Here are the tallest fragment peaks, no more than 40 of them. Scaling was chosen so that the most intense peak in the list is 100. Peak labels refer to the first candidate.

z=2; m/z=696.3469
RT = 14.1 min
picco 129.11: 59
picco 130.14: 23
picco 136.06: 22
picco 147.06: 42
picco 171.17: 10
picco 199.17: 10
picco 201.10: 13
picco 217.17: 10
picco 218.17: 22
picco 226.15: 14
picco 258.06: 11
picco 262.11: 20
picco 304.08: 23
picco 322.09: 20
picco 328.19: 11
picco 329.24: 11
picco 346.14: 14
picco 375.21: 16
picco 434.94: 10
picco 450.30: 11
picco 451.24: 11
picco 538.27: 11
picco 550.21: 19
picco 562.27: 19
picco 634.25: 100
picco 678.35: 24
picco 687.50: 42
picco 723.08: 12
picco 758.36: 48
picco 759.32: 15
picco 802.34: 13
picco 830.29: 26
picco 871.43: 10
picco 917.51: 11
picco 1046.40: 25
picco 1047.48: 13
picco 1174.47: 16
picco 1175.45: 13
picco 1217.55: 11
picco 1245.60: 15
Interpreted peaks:
y1+: 147.06
y2+: 218.17
y3+: 346.14
y5+: 562.27
y7+: 758.36
b6+: 634.25
b8+: 830.29
b9+: 917.51
b10+: 1046.40
b11+: 1174.47
b12+: 1245.60
y2-NH3+: 201.10
y3-H2O+: 328.19
y6-H2O++: 322.09
a1+: 129.11
a8+: 802.34
y12-H2O+ or a12+: 1217.55
precursor-H2O++: 687.50
y7+ isotope: 759.32
b10+ isotope: 1047.48
b11+ isotope: 1175.45
Call: RGFSADPVSEQAK (prob. 99%)
Elemental formula: C59H94N18O21
Bonds covered: 6 of 12
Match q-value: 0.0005

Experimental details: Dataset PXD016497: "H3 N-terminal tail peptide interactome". The specimen is from Xenopus laevis. Sample details: material: egg extract; extract: biotinylated H3.3 N-terminal tail peptide pull-down, streptavidin beads. The protein sample was treated with trypsin for digestion. MS/MS on Orbitrap Fusion, fragmentation by HCD. Expect fragment mass errors of up to 0.5 m/z.